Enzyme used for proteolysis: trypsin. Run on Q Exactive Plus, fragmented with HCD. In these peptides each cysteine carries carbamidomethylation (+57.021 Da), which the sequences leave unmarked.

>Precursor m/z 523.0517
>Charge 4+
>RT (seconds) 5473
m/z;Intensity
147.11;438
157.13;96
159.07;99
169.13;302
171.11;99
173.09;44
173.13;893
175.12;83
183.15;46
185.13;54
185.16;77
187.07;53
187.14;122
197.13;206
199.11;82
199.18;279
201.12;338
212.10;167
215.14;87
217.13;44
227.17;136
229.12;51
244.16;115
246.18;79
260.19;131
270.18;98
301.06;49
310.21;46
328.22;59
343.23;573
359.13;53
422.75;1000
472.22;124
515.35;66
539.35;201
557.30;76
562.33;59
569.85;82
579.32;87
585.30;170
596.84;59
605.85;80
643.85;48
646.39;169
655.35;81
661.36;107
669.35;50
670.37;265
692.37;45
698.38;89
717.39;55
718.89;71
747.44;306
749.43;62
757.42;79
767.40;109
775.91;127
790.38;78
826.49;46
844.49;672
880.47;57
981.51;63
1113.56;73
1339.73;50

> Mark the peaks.
147.11: y(1) +K; 246.18: y(2) +V; 343.23: y(3) +P; 539.35: y(5) +PV; 270.18: y(5)(2+); 557.30: y(10)(2+); 227.17: b(2) +LI; 328.22: b(3) +T; 562.33: b(9)(2+); 605.85: b(10)(2+) +S; 1339.73: b(11) +E; 670.37: b(11)(2+); 718.89: b(12)(2+) +P; 775.91: b(13)(2+) +N; 310.21: b(3)-H2O; 596.84: b(10)-H2O(2+); 661.36: b(11)-H2O(2+); 767.40: b(13)-NH3(2+); 199.18: a(2)

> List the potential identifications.
LITLHERLFSEPNPVPVK (0.99)

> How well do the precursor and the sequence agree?
Expected m/z 523.0506; deviation +2.2 ppm.

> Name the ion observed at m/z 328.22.
The ion b(3) accounts for m/z 328.22: the first 3 residues (LIT), charge 1+.

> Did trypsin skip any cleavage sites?
The missed-cleavage count is 1, with no cut after R7.